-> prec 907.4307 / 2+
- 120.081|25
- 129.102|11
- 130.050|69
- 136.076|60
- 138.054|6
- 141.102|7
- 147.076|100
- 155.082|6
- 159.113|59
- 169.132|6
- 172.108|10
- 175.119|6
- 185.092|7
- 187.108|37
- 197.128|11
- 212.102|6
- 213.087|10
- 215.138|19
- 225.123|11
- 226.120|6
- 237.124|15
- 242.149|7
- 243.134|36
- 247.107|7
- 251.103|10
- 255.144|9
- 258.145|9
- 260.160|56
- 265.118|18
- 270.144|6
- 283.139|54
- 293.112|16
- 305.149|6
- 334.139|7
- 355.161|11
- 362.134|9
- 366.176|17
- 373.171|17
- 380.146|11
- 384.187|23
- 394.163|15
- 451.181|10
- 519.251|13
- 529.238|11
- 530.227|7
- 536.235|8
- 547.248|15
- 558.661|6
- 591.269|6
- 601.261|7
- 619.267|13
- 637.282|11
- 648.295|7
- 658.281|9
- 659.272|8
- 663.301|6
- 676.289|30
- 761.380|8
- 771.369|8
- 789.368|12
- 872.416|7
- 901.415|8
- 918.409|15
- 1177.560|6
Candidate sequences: {"SVADYTPGQTYELELQ": "good"}
Formula: C80H120N18O30
Share of listed intensity explained: 68%
Order not shown by the fragments: S1-V2, P7-E14
Ion assignments:
* 130.05 = y1-NH3
* 136.08 = imm(Y)
* 147.08 = y1
* 155.08 = internal PG
* 159.11 = a2
* 187.11 = b2
* 237.12 = internal YT-CO
* 242.15 = y2-H2O
* 243.13 = y2-NH3
* 247.11 = internal YT-H2O
* 258.15 = b3
* 260.16 = y2
* 265.12 = internal YT
* 283.14 = internal PGQ
* 293.11 = internal YE
* 355.16 = b4-H2O
* 362.13 = internal DYT-H2O
* 373.17 = b4
* 380.15 = internal DYT
* 384.19 = internal TPGQ
* 394.16 = internal TYE
* 451.18 = internal ADYT
* 536.24 = b5
* 547.25 = internal PGQTY
* 619.27 = b6-H2O
* 637.28 = b6
* 676.29 = internal PGQTYE

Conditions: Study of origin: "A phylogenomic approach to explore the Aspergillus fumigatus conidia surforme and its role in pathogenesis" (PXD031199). Conditions of this sample: material: conidial surface peptides (trypsin shaving); medium: potato dextrose agar. Cleaved with trypsin. The instrument used was Q Exactive HF.